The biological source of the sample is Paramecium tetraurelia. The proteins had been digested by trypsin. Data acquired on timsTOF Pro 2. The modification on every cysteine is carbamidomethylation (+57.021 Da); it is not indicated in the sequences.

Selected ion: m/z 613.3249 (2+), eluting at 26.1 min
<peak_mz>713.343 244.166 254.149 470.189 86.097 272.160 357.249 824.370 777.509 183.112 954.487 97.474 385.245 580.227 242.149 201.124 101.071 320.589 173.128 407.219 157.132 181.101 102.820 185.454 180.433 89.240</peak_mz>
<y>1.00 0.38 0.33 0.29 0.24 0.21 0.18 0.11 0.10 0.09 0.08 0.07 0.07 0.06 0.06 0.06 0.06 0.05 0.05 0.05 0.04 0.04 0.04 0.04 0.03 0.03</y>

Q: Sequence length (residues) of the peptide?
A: 11 residues.

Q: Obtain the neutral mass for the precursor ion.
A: 1224.635 Da. Working: subtract the proton mass 1.00728 from the m/z, then multiply by 2.

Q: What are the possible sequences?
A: LSAIQPEQDPK (prob. 99%)

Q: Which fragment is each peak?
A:
86.097  imm(L/I)
101.071  imm(Q)
173.128  a2
183.112  b2-H2O
201.124  b2
242.149  int. IQ
244.166  y2
254.149  b3-H2O
272.160  b3
357.249  a4
385.245  b4
470.189  int. PEQD
713.343  y6
824.370  y7-NH3
954.487  y8